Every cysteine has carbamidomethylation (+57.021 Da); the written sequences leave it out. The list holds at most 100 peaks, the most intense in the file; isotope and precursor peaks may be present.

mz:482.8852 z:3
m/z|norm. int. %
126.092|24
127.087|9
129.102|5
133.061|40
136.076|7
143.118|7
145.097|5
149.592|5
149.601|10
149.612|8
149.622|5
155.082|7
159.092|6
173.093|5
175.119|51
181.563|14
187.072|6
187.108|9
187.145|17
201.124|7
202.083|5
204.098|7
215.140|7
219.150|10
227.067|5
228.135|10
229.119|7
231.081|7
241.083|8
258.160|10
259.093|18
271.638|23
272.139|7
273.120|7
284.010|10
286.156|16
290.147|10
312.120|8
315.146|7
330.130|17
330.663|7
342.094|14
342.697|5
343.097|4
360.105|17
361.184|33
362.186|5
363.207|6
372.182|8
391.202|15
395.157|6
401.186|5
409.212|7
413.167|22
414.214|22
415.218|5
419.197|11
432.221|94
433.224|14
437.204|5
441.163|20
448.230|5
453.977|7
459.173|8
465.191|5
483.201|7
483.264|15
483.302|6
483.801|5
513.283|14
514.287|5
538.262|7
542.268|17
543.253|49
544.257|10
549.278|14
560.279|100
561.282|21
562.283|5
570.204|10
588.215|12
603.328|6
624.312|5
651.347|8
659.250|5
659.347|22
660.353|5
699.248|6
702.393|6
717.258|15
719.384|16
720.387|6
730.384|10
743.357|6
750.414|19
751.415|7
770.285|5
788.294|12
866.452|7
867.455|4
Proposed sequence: EDDVEEAVQAADR, probability 0.99
PTMs: none | Formula: C57H91N17O27 | Monoisotopic mass: 1445.6270 Da | Share of listed intensity explained: 56% | Backbone bonds with an ion: 10 of 12 | Protein: Potassium-activated aldehyde dehydrogenase, mitochondrial (ALD4, P46367) | Protein positions: 81-93 | Taxon: Saccharomyces cerevisiae | Measured neutral mass: 1445.634 Da | Residues whose order the peaks leave open: E1-D3
Peak identities:
y5: 560.279
y4: 432.221
y1: 175.119
y5-NH3: 543.253
y3: 361.184
y5-H2O++: 271.638
y6: 659.347
y4-H2O: 414.214
y5 iso1: 561.282
b4-H2O: 441.163
internal EE: 259.093
y5-H2O: 542.268
b3: 360.105
internal DDV: 330.130
b6: 717.258
b3-H2O: 342.094
y4 iso1: 433.224
b7: 788.294
b5: 588.215
y2: 290.147
y7: 730.384
b5-H2O: 570.204
y5-NH3 iso1: 544.257
internal VQ: 228.135
internal EE-H2O: 241.083
b4: 459.173
y2-NH3: 273.120
internal VE: 229.119
y5-H2O++ iso1: 272.139
internal VE-CO: 201.124
internal AD: 187.072
b6-H2O: 699.248
y4-H2O iso1: 415.218
b2-H2O: 227.067
y3 iso1: 362.186
y5 iso2: 562.283
b7-H2O: 770.285
y6 iso1: 660.353
b3-H2O iso1: 343.097

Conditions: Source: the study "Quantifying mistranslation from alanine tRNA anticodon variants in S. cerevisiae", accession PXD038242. Sample: Saccharomyces cerevisiae. Sample conditions: material: cells; medium: medium lacking leucine and uracil. Cleaved with trypsin. MS/MS on Orbitrap Eclipse, fragmentation by HCD.